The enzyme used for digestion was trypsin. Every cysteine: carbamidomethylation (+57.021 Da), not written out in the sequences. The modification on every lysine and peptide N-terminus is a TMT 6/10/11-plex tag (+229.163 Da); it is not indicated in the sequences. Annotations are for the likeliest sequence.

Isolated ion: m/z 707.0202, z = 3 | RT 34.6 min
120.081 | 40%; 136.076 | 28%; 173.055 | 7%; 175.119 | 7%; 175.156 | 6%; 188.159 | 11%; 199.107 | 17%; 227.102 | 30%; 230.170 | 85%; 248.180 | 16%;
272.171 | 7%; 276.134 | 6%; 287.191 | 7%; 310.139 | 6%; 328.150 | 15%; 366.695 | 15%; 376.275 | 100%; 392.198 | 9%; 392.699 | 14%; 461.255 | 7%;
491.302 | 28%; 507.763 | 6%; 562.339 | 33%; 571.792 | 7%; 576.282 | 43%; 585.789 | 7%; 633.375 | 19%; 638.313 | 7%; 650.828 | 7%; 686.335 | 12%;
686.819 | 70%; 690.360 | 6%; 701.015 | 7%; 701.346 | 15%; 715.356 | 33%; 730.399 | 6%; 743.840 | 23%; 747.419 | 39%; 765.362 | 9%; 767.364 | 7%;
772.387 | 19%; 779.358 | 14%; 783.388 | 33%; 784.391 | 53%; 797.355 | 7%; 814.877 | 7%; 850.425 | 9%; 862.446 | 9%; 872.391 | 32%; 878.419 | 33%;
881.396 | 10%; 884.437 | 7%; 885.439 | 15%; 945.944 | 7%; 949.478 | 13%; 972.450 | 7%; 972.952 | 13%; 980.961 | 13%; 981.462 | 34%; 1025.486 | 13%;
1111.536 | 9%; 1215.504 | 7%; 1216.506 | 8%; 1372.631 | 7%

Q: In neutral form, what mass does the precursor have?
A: Neutral mass: 2118.039 Da; formula: (m/z − 1.00728) × 3.

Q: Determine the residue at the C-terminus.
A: Lysine, i.e. K.

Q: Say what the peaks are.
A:
120.081 immonium F
136.076 immonium Y
230.170 whole tag
276.134 FQ internal
287.191 b1
366.695 b5(2+)
376.275 y1
461.255 b3
491.302 y2
562.339 y3
576.282 b4
585.789 b8(2+)
633.375 y4
686.819 b10(2+)
701.015 prec-H2O(3+)
701.346 prec-NH3(3+)
715.356 b5-NH3
730.399 y5-NH3
743.840 b11(2+)
747.419 y5
772.387 y11(2+)
779.358 b12(2+)
814.877 b13(2+)
862.446 y6
872.391 b14(2+)
878.419 b6-NH3
949.478 y7
1025.486 b7-NH3
1372.631 b10

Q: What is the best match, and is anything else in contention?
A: GSSDRYFQSDNAADK
Est. probability: 99%